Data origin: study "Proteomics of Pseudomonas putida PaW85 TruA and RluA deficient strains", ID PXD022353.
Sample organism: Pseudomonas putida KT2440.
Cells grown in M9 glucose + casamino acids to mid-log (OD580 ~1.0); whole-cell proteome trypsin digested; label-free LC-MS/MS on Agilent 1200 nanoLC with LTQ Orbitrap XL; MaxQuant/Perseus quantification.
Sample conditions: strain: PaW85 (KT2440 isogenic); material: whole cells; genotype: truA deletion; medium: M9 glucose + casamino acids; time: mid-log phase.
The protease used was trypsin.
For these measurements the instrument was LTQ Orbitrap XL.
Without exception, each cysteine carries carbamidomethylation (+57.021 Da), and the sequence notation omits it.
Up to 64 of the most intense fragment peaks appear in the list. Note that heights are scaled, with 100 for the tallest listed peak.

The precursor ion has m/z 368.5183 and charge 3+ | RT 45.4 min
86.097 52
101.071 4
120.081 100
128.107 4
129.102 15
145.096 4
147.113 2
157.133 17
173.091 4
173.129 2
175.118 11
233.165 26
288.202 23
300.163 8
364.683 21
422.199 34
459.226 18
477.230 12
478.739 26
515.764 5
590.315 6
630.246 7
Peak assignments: F immonium = 120.081, L/I immonium = 86.097, y6 2+ = 422.199, y7 2+ = 478.739, a2 = 233.165, y5 2+ = 364.683, y1 = 175.118, y4 2+ = 300.163
Best match: FIDEHMRR
Conf.: almost certain
Modified residues: none | Elemental formula: C47H74N16O13S | Calculated mass: 1102.5342 Da | Explained intensity: 70% | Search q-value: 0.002 | Protein match: Dihydroorotase (pyrC, Q88NW7) | Observed mass: 1102.533 Da